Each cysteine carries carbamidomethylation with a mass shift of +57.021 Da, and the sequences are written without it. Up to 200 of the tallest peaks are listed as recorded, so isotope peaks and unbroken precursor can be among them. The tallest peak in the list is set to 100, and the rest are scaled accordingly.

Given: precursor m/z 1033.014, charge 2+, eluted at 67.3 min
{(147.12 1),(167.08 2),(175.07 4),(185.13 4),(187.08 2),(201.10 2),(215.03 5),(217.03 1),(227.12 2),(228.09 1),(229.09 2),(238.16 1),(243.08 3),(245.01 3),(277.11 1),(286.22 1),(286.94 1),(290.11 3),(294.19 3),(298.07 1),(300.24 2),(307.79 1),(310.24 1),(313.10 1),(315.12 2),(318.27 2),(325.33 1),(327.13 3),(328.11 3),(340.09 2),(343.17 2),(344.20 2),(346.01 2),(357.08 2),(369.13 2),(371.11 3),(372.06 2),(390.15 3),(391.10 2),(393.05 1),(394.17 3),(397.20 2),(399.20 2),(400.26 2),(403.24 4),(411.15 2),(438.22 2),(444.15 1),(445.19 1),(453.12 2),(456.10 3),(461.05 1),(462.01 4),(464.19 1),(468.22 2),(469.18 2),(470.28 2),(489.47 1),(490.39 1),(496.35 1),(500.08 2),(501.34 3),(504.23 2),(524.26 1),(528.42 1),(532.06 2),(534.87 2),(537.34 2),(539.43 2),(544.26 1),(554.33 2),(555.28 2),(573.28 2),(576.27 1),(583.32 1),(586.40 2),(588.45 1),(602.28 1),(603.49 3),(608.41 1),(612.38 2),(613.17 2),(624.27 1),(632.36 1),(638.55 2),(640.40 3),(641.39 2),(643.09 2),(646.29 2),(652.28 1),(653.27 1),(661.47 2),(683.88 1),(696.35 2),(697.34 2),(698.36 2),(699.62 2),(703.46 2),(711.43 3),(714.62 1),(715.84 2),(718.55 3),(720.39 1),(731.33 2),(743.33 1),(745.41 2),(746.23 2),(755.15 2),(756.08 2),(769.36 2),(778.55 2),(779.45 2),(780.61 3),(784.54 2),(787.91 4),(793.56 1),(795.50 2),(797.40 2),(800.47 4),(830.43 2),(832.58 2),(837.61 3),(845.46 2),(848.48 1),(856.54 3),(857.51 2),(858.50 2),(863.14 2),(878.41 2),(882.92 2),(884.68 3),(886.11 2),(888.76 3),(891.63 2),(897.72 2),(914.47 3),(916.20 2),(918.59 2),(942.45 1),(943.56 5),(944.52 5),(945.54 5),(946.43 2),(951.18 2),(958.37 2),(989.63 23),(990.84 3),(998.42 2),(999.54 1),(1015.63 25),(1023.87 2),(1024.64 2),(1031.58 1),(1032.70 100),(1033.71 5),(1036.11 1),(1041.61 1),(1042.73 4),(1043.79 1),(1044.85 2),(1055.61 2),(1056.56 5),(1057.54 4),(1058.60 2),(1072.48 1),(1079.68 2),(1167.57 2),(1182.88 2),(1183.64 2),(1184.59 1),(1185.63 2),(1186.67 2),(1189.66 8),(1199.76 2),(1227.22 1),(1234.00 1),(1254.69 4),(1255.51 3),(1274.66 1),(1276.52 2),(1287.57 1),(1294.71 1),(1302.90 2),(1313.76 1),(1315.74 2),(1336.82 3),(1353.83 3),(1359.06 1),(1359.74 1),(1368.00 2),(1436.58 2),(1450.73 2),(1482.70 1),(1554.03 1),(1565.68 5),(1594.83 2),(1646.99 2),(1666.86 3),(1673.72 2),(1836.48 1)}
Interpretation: LDVATDNFFQNPELYIR[+10.0083]
Match confidence: 0.90
Chemical formula: C88[13C]6H139N19[15N]4O29
Calculated mass: 2064.0192 Da
Intensity explained: 8%
Cleavages seen: 10 of 16
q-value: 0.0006
Fragment annotation: 185.13 -> y(1) | 201.10 -> a(2) | 229.09 -> b(2) | 300.24 -> a(3) | 310.24 -> b(3)-H2O | 399.20 -> b(4) | 703.46 -> y(5) | 711.43 -> b(7)-H2O | 800.47 -> y(6) | 848.48 -> a(8) | 914.47 -> y(7) | 1189.66 -> y(9) | 1336.82 -> y(10) | 1450.73 -> y(11) | 1565.68 -> y(12) | 1666.86 -> y(13)

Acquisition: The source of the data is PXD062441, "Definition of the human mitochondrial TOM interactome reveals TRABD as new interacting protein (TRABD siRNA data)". organism=Homo sapiens. The sample: strain: HEK293 Flp-In T-REx; material: whole cell lysate; medium: SILAC DMEM high glucose with 10% dialyzed FBS; time: 72 h after siRNA transfection; silac mix: TRABD siRNA versus non-targeting siRNA. Peptides were generated by digestion with trypsin. Setup: Orbitrap Ascend, HCD. MS2 resolution: low (0.5 m/z tolerance).